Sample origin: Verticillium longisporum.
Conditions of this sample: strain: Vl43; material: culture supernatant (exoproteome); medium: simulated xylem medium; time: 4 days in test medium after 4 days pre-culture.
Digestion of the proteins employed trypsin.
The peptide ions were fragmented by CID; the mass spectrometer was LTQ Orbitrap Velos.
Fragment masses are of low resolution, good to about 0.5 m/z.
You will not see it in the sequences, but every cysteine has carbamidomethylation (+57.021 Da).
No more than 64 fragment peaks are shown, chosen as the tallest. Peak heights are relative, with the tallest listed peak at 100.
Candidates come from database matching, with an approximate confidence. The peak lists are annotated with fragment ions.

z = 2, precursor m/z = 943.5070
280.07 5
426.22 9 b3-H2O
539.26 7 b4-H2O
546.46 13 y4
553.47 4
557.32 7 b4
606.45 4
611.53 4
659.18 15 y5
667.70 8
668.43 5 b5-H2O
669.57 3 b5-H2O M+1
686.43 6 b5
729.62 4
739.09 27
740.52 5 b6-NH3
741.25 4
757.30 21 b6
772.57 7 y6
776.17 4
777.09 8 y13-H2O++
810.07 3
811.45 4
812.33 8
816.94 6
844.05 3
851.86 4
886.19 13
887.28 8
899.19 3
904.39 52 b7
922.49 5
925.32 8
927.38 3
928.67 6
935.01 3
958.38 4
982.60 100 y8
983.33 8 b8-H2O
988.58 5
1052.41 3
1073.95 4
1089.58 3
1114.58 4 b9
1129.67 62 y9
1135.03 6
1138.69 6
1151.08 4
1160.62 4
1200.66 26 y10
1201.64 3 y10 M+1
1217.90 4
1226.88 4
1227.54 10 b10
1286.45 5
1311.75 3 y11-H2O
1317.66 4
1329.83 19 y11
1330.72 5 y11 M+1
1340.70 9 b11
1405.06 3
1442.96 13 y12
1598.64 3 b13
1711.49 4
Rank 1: EWQIEAFPLLLEELR
Posterior probability: 99%
Theoretical neutral mass: 1884.9985 Da | Precursor error: +0.5 ppm | Intensity explained: 67% | Bonds covered: 9 of 14